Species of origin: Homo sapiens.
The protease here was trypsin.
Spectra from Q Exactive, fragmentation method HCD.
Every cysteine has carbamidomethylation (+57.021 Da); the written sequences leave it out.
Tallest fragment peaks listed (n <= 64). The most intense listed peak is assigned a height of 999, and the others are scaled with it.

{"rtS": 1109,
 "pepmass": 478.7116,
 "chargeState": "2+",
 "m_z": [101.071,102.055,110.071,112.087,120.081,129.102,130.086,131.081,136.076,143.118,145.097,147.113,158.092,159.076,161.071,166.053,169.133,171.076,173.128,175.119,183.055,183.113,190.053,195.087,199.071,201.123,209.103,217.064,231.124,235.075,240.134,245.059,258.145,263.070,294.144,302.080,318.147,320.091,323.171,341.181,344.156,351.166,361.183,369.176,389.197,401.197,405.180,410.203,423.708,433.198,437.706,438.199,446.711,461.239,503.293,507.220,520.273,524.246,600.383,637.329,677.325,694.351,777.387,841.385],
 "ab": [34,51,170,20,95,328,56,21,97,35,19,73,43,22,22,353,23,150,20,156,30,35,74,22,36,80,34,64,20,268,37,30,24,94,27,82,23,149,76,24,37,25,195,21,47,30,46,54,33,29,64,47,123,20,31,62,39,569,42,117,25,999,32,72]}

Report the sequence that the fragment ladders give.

The precursor's neutral mass is 955.409 Da, given m/z 478.7116 and charge 2+.

y ladder from the C-terminus, baseline water + proton = 19.018:
y1 175.119: +156.101 = R
y? 361.183: +186.064 = perhaps W, or A + D, or E + G (order unknown)
y? 524.246: +163.063 = Y
y? 637.329: +113.083 = L/I
y? 694.351: +57.022 = G
y? 841.385: +147.034 = M(+15.99)
Gap between the last y ion and the whole peptide (MH+): 115.03 = possibly D

Beginning at a proton (1.007), read the b ions from the N-terminus:
b2 263.070: +262.063 = perhaps D + M(+15.99), or M + M (order unknown)
b3 320.091: +57.021 = G

Sequence with mass gaps: [gap 115.03]M[+15.9949]GLY[gap 186.064]R. L is written for L/I.

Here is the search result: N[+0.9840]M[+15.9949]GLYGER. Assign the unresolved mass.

115.03 Da is N[+0.9840], whose residues add up to 115.027.
186.064 Da is GE, whose residues add up to 186.064.
The whole peptide comes to 955.407 Da, against 955.409 measured.

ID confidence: 99%
Ion assignments:
* 175.119 = y1
* 361.183 = y3
* 524.246 = y4
* 637.329 = y5
* 694.351 = y6
* 841.385 = y7
* 263.070 = b2
* 320.091 = b3
* 158.092 = y1-17
* 344.156 = y3-17
* 507.220 = y4-17
* 677.325 = y6-17
* 777.387 = y7-64
* 199.071 = b2-64
* 245.059 = b2-18
* 302.080 = b3-18
* 369.176 = b4-64
* 235.075 = a2
* 446.711 = prec-64^2+
* 318.147 = internal M[+15.9949]GL
* 102.055 = E immonium
* 112.087 = R-17 immonium
* 136.076 = Y immonium